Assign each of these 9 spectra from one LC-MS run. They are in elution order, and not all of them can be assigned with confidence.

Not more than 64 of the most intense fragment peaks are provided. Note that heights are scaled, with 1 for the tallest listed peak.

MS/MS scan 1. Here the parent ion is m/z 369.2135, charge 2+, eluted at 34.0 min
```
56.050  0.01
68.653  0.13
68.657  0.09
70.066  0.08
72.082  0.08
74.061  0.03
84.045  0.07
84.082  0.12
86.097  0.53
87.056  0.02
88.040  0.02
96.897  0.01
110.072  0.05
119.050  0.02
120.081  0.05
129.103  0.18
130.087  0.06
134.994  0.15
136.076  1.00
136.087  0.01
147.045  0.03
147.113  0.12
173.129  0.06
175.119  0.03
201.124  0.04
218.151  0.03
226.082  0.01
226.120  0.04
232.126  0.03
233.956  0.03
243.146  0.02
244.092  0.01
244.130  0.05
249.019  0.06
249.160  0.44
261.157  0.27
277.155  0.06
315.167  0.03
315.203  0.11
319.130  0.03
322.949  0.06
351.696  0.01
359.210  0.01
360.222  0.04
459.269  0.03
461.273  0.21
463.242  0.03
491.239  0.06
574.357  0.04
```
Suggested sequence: not identified

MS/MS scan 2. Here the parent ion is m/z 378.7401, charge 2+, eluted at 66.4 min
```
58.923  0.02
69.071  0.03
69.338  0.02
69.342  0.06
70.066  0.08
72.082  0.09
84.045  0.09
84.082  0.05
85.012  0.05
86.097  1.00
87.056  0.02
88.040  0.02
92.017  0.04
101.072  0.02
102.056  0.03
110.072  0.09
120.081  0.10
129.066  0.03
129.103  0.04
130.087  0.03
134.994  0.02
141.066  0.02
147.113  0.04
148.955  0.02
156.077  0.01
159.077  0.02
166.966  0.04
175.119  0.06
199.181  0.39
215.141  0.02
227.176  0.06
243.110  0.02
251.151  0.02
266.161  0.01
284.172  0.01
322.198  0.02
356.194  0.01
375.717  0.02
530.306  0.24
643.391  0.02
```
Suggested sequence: none found

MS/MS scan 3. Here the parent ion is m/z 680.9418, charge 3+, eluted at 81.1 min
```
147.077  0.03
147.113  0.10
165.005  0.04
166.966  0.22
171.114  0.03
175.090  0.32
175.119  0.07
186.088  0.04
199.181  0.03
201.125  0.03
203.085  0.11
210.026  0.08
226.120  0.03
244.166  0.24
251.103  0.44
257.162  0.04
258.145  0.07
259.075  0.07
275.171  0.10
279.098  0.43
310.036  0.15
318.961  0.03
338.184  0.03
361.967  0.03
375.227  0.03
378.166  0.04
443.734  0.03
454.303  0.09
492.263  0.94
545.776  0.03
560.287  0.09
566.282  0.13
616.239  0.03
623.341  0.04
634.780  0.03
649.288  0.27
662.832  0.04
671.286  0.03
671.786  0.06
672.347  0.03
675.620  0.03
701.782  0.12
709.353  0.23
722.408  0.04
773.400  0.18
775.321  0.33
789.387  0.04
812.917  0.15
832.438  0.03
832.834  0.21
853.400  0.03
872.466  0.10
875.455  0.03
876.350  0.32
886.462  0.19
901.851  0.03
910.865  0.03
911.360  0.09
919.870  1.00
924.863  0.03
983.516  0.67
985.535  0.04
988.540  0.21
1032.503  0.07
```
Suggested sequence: unidentified

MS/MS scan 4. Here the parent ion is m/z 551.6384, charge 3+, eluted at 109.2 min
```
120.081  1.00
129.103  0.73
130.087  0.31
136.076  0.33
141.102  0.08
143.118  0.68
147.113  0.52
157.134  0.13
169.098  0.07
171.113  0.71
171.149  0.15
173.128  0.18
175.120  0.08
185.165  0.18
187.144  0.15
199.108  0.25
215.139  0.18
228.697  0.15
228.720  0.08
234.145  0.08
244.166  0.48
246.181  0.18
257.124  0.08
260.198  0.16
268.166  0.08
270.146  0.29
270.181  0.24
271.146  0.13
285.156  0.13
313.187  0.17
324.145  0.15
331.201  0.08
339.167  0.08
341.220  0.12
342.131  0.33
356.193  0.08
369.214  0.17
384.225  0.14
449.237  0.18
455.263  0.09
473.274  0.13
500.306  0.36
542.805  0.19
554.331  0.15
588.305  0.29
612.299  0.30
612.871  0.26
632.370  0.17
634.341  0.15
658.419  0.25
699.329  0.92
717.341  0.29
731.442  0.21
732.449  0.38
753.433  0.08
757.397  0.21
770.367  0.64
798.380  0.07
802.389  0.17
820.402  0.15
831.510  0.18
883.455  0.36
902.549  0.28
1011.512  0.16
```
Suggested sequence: no confident match

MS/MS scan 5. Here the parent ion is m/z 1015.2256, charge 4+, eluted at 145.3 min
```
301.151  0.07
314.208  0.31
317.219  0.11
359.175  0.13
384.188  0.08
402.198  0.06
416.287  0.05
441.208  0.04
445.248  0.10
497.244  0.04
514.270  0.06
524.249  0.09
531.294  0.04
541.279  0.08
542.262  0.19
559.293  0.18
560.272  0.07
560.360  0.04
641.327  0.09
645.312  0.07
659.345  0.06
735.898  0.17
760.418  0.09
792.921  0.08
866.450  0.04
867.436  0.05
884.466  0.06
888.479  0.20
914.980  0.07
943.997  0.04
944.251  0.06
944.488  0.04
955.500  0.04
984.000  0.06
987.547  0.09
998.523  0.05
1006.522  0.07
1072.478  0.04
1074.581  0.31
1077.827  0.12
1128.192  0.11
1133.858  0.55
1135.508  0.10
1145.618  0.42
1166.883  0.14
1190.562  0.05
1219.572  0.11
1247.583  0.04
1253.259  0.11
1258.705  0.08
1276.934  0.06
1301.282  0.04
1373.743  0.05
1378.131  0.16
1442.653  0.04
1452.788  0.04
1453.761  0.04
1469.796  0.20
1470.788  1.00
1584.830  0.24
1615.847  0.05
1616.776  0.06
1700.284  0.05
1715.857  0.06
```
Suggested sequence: no reliable match

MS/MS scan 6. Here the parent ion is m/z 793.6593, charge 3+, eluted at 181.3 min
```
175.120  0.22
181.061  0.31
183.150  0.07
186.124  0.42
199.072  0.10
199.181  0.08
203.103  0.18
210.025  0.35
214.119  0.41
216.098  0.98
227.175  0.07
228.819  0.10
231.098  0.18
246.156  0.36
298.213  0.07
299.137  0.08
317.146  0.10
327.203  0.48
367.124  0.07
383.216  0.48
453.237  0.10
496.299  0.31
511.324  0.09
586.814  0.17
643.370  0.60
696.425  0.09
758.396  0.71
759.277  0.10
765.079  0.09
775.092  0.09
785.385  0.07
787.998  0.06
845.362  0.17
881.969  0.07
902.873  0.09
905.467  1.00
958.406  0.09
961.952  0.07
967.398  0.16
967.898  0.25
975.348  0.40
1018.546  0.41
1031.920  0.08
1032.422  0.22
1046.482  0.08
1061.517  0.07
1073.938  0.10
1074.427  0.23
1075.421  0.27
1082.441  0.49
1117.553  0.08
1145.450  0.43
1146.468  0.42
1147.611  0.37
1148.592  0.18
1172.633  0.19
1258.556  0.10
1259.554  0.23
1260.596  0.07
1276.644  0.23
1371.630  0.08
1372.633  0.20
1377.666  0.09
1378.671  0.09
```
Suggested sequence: unassigned

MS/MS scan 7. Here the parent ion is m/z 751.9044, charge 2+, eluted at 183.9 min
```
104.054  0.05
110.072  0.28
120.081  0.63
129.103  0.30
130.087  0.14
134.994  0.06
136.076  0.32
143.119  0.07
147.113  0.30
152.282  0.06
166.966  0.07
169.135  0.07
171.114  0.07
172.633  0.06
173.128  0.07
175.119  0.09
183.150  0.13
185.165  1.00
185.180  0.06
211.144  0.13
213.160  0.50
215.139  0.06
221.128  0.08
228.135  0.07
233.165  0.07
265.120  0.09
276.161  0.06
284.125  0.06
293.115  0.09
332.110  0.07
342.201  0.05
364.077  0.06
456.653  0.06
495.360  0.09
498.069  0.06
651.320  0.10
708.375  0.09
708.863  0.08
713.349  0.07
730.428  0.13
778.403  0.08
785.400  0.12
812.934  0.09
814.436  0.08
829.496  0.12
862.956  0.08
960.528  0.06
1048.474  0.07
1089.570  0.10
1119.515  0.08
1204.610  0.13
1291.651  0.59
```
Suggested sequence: unassigned

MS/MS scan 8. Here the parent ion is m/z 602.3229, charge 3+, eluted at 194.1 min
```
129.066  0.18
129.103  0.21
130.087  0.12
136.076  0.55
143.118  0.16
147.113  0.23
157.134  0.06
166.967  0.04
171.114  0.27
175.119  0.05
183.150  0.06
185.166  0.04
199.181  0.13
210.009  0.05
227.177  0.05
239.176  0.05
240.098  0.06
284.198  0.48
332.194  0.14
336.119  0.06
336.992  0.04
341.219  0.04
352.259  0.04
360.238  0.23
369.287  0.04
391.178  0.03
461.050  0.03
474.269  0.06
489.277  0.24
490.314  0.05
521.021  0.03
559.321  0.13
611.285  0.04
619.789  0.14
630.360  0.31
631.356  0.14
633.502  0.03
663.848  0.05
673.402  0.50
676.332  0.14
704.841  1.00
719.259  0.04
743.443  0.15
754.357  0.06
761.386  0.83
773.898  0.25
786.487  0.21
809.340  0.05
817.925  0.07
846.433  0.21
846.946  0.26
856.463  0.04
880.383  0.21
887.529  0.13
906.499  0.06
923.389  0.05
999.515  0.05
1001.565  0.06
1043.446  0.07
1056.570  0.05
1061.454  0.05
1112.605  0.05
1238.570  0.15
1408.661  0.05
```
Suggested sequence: none found

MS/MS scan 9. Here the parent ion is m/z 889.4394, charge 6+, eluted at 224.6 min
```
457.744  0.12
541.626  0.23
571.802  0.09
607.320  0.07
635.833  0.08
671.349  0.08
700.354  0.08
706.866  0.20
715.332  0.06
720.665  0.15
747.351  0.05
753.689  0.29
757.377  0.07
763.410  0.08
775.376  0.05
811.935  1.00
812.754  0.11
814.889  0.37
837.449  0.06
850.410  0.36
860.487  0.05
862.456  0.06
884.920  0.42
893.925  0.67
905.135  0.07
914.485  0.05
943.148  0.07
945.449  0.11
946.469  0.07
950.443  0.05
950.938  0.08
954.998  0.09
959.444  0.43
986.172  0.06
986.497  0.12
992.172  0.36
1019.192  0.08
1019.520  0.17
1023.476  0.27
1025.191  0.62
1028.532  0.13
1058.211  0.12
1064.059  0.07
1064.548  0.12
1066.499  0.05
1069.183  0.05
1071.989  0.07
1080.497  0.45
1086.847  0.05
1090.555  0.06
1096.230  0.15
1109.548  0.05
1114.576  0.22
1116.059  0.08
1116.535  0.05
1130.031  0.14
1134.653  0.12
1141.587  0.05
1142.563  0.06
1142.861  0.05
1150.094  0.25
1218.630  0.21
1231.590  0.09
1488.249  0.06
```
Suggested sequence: none found

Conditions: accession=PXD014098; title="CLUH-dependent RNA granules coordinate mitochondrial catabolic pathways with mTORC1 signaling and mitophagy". The sample analysed here came from Mus musculus. Digestion was done with trypsin. The instrument in this experiment was Q Exactive; ions were fragmented by HCD.